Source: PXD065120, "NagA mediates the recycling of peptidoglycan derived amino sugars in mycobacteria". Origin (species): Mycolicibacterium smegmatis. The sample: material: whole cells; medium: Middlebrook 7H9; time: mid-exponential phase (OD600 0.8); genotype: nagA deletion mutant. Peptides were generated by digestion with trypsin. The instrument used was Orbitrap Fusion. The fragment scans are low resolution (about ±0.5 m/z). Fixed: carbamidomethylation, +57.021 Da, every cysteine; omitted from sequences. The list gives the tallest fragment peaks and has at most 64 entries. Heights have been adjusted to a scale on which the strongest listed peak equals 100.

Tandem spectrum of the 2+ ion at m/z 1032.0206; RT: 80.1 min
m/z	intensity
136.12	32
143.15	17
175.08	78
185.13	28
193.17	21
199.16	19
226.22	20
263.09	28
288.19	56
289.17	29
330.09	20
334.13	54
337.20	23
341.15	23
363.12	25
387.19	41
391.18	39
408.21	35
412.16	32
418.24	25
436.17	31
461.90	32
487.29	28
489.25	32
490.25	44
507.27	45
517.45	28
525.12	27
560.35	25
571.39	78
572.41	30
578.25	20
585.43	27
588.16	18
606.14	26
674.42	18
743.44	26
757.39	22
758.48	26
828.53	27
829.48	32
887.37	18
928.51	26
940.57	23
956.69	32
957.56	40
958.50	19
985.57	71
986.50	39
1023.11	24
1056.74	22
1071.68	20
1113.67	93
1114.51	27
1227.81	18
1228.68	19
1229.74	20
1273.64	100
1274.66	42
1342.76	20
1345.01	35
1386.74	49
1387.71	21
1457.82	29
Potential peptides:
1. GSGYAVAALCGAGGQGDALVLR	highly likely
2. GSGYAAVALCGAGGQGDALVLR	less likely
Modified residues: only the fixed ones
Formula: C87H143N27O29S
Matched intensity: 51%
Bond coverage: 12 of 21
Protein: Probable acetyl-CoA acetyltransferase (MSMEG_4920, A0R1Y7)
Observed mass: 2062.027 Da
Residues the ladder does not order: G1-A5, V6-A7, G11-A12, G14-Q15, G16-D17, A18-L19
Ion assignments (first sequence):
136.12  imm. Y
175.08  y1
288.19  y2
337.20  a4
387.19  y3
408.21  a5
418.24  b5-H2O
436.17  b5
507.27  a6
571.39  y5
572.41  y5 M+1
578.25  a7
588.16  b7-H2O
743.44  y7
928.51  y9
985.57  y10
986.50  y10 M+1
1023.11  p-H2O++
1113.67  y12
1114.51  y12 M+1
1273.64  y13
1274.66  y13 M+1
1386.74  y14
1387.71  y14 M+1
1457.82  y15